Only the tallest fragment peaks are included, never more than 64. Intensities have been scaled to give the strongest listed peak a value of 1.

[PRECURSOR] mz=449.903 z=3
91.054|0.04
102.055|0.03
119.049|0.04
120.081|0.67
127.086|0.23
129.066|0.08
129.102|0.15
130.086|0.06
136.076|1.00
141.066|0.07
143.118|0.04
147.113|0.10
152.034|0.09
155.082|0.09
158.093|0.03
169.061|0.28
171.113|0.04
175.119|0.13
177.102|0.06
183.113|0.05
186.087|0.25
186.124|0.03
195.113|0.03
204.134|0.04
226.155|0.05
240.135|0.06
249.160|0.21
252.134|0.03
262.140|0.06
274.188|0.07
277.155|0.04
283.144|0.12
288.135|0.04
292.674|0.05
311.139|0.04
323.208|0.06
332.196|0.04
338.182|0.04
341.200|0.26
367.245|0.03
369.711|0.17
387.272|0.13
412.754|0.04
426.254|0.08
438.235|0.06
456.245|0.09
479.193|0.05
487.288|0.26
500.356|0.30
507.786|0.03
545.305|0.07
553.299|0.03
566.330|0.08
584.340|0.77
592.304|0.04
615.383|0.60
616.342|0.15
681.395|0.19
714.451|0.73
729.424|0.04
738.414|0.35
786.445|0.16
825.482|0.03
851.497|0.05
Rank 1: EGFYLGPPPKDK (0.99)
PTMs: none | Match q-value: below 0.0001 | Protein's organism: Pisum sativum | Order not shown by the fragments: E1-F3, P9-K10
Annotated peaks:
136.076	imm(Y)
584.340	y5
120.081	imm(F)
738.414	y7
169.061	b2-H2O
487.288	y4
341.200	y6(2+)
127.086	internal GP-CO
249.160	internal YL-CO
681.395	y6
369.711	y7(2+)
129.102	y1-H2O
283.144	internal FY-CO
147.113	y1
155.082	internal GP
566.330	y5-H2O
426.254	y8(2+)
130.086	y1-NH3
438.235	internal PPKD
323.208	internal PPK
262.140	y2
851.497	y8
226.155	internal PK
292.674	y5(2+)
479.193	b4-H2O
171.113	internal LG
277.155	internal YL
332.196	y6-H2O(2+)
143.118	internal LG-CO
311.139	internal FY
102.055	a1
252.134	internal GPP
507.786	y9(2+)
195.113	internal PP
Another precursor seems to contribute: GQVDLIVR (2+), giving y1 175.119, b2 186.087, y2 274.188, y3 387.272, y4 500.356, y5 615.383, y6 714.451

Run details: The sample comes from Lathyrus oleraceus. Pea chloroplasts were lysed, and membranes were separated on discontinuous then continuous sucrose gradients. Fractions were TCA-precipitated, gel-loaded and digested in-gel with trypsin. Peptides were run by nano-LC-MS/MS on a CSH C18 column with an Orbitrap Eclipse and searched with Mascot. The sample: material: chloroplast membrane fraction; extract: sucrose gradient membrane fraction, in-gel tryptic digest. Proteolysis was carried out with trypsin. Mass spectrometer: Orbitrap Eclipse.